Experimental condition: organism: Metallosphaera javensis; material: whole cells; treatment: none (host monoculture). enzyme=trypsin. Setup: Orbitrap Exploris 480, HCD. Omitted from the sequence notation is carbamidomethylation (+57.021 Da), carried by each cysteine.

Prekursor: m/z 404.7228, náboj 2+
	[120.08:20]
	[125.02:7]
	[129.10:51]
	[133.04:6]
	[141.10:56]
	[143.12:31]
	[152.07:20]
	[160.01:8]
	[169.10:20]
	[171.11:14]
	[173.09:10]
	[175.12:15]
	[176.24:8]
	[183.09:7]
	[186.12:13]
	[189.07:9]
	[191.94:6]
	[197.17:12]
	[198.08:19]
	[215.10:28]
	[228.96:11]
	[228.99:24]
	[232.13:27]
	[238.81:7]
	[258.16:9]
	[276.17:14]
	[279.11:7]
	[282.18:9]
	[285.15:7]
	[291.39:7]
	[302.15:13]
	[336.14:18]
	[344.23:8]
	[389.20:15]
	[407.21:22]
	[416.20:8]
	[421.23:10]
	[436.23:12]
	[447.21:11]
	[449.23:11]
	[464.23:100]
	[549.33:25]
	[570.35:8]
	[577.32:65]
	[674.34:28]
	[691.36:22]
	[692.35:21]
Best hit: KFMGLNV (confidence 98%)
Mods: none; Molecular formula: C37H61N9O9S; Theoretical neutral mass: 807.4313 Da; Cleavages seen: 5 of 6; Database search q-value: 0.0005; Residues the ladder does not order: K1-F2
Peak annotations:
464.23	b4
577.32	b5
143.12	int GL-CO
215.10	y2-NH3
674.34	b6-NH3
232.13	y2
549.33	a5
407.21	b3
691.36	b6
120.08	imm(F)
336.14	int FMG
389.20	b3-H2O
171.11	int GL
276.17	b2
302.15	int MGL
449.23	int FMGL
447.21	b4-NH3
189.07	int MG
258.16	b2-H2O
416.20	int MGLN
279.11	int FM
285.15	int GLN